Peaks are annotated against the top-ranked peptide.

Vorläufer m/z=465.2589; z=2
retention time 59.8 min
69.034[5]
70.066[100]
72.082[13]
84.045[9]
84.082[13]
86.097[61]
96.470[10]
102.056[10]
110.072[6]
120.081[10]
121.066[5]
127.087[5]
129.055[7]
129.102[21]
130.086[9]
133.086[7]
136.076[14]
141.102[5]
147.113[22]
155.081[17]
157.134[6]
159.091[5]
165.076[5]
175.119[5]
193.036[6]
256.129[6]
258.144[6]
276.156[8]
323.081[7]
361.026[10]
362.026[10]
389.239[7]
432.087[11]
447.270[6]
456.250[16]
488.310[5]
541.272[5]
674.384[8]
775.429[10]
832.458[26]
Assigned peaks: 147.113 -> y1, 276.156 -> y2, 389.239 -> y3, 488.310 -> y4, 674.384 -> y5, 775.429 -> y6, 832.458 -> y7, 155.081 -> b2, 256.129 -> b3, 541.272 -> b5, 129.102 -> y1-H2O, 130.086 -> y1-NH3, 258.144 -> y2-H2O, 127.087 -> a2, 456.250 -> precursor-H2O 2+, 70.066 -> immonium P, 72.082 -> immonium V, 84.045 -> immonium E-H2O, 84.082 -> immonium K-NH3, 86.097 -> immonium L/I, 102.056 -> immonium E, 159.091 -> immonium W
Rank 1: PGTWVLEK
How sure: almost certain, 99%
Modifications: none | Formula: C44H68N10O12 | Calculated mass: 928.5018 Da | Error: +1.5 ppm | Backbone bonds with an ion: 7 of 7 | Residues whose order the peaks leave open: none

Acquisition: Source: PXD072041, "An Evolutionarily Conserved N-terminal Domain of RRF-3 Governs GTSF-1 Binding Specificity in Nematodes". The study covers Caenorhabditis briggsae and Pristionchus pacificus. Sample conditions: material: whole animals (gravid adults); genotype: wild type; treatment: IgG control (rabbit IgG); time: adult; extract: immunoprecipitation. The digestion used trypsin. MS/MS on Q Exactive Plus, fragmentation by HCD.